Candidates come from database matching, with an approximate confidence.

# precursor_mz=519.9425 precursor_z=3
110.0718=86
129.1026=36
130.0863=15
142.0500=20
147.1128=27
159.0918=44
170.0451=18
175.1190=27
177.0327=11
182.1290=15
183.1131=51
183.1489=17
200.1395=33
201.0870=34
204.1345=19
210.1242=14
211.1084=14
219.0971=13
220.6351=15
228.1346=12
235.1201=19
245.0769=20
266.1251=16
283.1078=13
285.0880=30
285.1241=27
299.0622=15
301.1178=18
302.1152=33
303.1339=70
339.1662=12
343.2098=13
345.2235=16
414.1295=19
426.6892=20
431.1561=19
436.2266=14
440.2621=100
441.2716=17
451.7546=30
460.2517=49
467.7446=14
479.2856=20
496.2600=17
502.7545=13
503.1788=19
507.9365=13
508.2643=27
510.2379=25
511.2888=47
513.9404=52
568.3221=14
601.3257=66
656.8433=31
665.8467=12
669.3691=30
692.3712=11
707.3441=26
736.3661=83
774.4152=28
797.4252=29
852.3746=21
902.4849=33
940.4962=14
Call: QVEPLGHQTQPPAR
Chance of being right: 0.99
Chemical formula: C67H108N22O21
Matched intensity: 34%
Order taken from the database: Q1-V2, P4-L5
Marked peaks:
ion	m/z
y4	440.26
H immonium	110.07
y11 2+	601.33
parent-H2O 3+	513.94
a2	200.14
b12 2+	656.84
y6	669.37
y7	797.43
y1	175.12
y9 2+	496.26
y4 2+	220.64
y5	568.32
y8 2+	467.74
b2-NH3	211.11
b2-H2O	210.12
y3	343.21
b2	228.13
y12 2+	665.85
b3-H2O	339.17

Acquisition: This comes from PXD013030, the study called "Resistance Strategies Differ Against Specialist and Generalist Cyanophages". Sample conditions: organism: Synechococcus; treatment: cyanophage infection. Protease for the digest: trypsin. Instrument and fragmentation method: Q Exactive, HCD.